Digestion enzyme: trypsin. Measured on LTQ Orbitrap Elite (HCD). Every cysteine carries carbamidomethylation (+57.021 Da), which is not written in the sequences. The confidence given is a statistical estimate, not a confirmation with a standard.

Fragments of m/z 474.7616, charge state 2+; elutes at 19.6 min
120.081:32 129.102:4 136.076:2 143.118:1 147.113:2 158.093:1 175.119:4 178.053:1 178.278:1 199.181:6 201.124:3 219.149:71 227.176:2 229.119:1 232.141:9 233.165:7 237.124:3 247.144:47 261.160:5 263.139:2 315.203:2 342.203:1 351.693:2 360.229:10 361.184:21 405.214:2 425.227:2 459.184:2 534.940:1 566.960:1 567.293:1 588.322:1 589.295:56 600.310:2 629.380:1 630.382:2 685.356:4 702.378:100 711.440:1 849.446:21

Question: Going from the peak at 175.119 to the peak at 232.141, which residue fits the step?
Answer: The spacing of 57.022 matches glycine (G), whose residue mass is 57.021.

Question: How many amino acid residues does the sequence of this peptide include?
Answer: Peptide length = 8 residues.

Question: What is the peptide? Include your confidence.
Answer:
1. VFLLDEGR	confident, 99%

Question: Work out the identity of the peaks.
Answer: 702.38: y6+ | 219.15: a2+ | 589.30: y5+ | 247.14: b2+ | 120.08: F immonium | 361.18: y3+ | 849.45: y7+ | 360.23: b3+ | 232.14: y2+ | 233.17: internal FL-CO | 199.18: internal LL-CO | 261.16: internal FL | 175.12: y1+ | 685.36: y6-NH3+ | 201.12: internal LD-CO | 227.18: internal LL | 351.69: y6++ | 425.23: y7++ | 459.18: y4-NH3+ | 158.09: y1-NH3+ | 342.20: internal LLD | 229.12: internal LD

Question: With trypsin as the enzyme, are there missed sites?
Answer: It has none.

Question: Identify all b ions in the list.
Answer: b2 and b3.